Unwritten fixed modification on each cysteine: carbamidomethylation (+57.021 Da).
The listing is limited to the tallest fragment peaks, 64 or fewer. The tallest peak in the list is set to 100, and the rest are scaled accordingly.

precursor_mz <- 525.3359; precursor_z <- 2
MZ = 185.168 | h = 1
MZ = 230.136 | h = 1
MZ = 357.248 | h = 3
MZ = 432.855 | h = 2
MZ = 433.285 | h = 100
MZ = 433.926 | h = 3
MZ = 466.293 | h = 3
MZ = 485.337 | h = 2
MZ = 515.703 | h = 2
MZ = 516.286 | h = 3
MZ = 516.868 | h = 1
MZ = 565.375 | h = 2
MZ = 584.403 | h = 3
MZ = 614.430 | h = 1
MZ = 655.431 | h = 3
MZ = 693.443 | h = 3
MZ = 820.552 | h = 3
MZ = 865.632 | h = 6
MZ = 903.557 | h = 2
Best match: LAPIAVQPLK (0.99)
Modifications: none
Formula: C50H88N12O12
Calculated mass: 1048.6645 Da
Bond coverage: 6 of 9
Source protein: Uncharacterized protein (AB1Y20_002318, A0AB34JBE3)
Location: 80-89
Ion assignments:
MZ = 185.168 | h = 1 | ann = ?
MZ = 230.136 | h = 1 | ann = ?
MZ = 357.248 | h = 3 | ann = y3
MZ = 432.855 | h = 2 | ann = ?
MZ = 433.285 | h = 100 | ann = y8^2
MZ = 433.926 | h = 3 | ann = ?
MZ = 466.293 | h = 3 | ann = b5
MZ = 485.337 | h = 2 | ann = ?
MZ = 515.703 | h = 2 | ann = ?
MZ = 516.286 | h = 3 | ann = ?
MZ = 516.868 | h = 1 | ann = ?
MZ = 565.375 | h = 2 | ann = b6
MZ = 584.403 | h = 3 | ann = y5
MZ = 614.430 | h = 1 | ann = ?
MZ = 655.431 | h = 3 | ann = y6
MZ = 693.443 | h = 3 | ann = b7
MZ = 820.552 | h = 3 | ann = ?
MZ = 865.632 | h = 6 | ann = ?
MZ = 903.557 | h = 2 | ann = b9

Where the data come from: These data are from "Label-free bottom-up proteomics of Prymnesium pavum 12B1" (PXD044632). The sample originates from Prymnesium parvum. The sample: strain: 12B1; material: lyophilized cell pellet; extract: tryptic peptides (urea/SDS lysate). Protein digestion was performed with trypsin. Note that the data were acquired on Orbitrap Fusion with CID fragmentation.